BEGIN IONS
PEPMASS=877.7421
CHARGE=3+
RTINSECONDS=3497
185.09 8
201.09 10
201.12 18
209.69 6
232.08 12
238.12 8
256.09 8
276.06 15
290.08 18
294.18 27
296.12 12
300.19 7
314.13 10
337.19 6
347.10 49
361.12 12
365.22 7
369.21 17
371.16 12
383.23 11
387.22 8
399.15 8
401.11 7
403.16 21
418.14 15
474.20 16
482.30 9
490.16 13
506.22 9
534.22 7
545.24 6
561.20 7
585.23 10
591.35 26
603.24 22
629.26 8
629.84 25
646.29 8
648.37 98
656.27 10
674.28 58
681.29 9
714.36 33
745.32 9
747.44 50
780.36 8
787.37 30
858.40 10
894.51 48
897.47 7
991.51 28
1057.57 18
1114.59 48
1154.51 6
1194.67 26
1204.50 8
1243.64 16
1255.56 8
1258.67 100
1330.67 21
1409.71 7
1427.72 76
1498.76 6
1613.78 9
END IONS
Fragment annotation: y2 at 294.18, y5 at 591.35, y6 at 648.37, y7 at 747.44, y8 at 894.51, y9 at 1057.57, y10 at 1114.59, y11 at 1243.64, y12 at 1330.67, y13 at 1427.72, y13^2+ at 714.36, y14 at 1498.76, y15 at 1613.78, b2 at 201.09, b3 at 361.12, b4 at 490.16, b5 at 603.24, b6 at 674.28, b7 at 787.37, b8 at 858.40, b11 at 1204.50, y7-H2O^2+ at 365.22, y13-H2O at 1409.71, b5-H2O at 585.23, b6-H2O at 656.27, a6 at 646.29, internal-PS at 185.09, internal-TV at 201.12, internal-AC(cam) at 232.08, internal-C(cam)D at 276.06, internal-EC(cam) at 290.08, internal-PSE-H2O at 296.12, internal-PSE at 314.13, internal-AC(cam)D at 347.10, internal-DAPS at 371.16, internal-C(cam)EL at 403.16, internal-AC(cam)DA at 418.14, internal-C(cam)ELA at 474.20, internal-PSEGY at 534.22, internal-PSEGYF at 681.29
Match: AEC(cam)ELAIAC(cam)DAPSEGYFVGPTVFK
Probability: 99%
Mods: carbamidomethylation on C3 and carbamidomethylation on C9
Formula: C117H175N27O38S2
Share of listed intensity explained: 73%
Backbone bonds with an ion: 19 of 23
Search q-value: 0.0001
Protein match: L-glutamate gamma-semialdehyde dehydrogenase (putA, P74275)
Neutral mass: 2630.204 Da

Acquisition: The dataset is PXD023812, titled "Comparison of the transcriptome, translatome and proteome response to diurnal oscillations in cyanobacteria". Sample from Synechocystis sp. PCC 6803 substr. GT-I. Experimental condition: strain: PCC 6803 substrain GT-I; material: cells; medium: BG-11; setting: turbidostat photobioreactor, artificial day-night light regime, 7% CO2. Digest: trypsin. How were the spectra acquired? On Q Exactive HF, using HCD.